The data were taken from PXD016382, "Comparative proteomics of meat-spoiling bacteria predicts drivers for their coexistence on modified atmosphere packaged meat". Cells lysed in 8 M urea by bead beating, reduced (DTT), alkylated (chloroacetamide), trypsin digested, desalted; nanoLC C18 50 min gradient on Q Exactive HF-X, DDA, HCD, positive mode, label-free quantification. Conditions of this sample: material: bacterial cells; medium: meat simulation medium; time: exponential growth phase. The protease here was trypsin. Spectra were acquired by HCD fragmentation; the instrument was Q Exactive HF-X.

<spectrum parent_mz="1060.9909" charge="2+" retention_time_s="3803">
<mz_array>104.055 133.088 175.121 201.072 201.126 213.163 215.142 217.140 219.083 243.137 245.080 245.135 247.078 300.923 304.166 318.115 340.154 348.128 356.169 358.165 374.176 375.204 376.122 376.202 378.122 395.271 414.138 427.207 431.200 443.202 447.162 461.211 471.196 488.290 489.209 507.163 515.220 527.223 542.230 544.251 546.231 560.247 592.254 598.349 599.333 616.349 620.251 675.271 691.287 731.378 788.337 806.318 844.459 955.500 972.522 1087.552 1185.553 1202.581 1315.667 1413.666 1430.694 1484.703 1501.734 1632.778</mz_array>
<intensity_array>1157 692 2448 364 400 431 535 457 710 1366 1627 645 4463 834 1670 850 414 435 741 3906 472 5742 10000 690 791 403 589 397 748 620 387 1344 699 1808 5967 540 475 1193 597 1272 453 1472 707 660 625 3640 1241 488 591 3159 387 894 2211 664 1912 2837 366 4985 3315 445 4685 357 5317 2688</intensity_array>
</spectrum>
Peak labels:
y1	175.12
y2	304.17
y3	375.20
y4	488.29
y5	616.35
y6	731.38
y7	844.46
y8	972.52
y9	1087.55
y10	1202.58
y11	1315.67
y12	1430.69
y13	1501.73
y14	1632.78
b2	247.08
b3	376.12
b4	489.21
b5	620.25
b6	691.29
b7	806.32
y8-NH3	955.50
y10-NH3	1185.55
y12-NH3	1413.67
y13-NH3	1484.70
b4-H2O	471.20
a2	219.08
a3	348.13
a4	461.21
a5	592.25
EL-CO internal	215.14
LM-CO internal	217.14
EL internal	243.14
DE internal	245.08
LM internal	245.14
MAD internal	318.12
DEL-H2O internal	340.15
ELM-H2O internal	356.17
DEL internal	358.17
ELM internal	374.18
LMAD internal	431.20
imm. M	104.06
Proposed peptides:
1) MDELMADLDDQLDQIAER, 99%
Formula: C86H141N23O35S2 | Mass error: +12.8 ppm | Backbone bonds with an ion: 16 of 17